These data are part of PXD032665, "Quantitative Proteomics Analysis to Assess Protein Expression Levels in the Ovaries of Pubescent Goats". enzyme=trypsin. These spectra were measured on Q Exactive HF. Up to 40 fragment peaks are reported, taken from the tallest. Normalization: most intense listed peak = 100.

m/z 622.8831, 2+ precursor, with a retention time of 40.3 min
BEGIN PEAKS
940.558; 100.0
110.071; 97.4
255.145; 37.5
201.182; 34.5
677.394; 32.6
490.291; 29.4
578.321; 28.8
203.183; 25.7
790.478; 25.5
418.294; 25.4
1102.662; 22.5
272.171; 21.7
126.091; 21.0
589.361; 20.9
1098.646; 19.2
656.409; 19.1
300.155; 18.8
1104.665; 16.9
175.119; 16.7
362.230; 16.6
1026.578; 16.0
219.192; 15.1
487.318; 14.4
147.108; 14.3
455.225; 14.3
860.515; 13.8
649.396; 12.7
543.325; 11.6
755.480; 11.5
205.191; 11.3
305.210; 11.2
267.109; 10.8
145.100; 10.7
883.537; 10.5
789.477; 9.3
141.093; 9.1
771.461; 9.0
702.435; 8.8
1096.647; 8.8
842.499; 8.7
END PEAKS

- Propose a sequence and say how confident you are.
  [+304.2054]-GQVLSALPR
Probability: 0.99

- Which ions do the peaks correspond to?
  m/z 255.145: y2-NH3
m/z 490.291: b2
m/z 272.171: y2
m/z 589.361: b3
m/z 656.409: y6
m/z 175.119: y1
m/z 362.230: b1
m/z 860.515: b6
m/z 543.325: y5
m/z 755.480: y7
m/z 883.537: y8
m/z 789.477: b5
m/z 771.461: b5-H2O
m/z 842.499: b6-H2O

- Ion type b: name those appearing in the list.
  b1, b2, b3, b5 and b6.

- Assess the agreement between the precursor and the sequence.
  From the calculated m/z, 622.8850, an error of -3.1 ppm follows.

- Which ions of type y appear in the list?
  y1, y2, y5, y6, y7 and y8.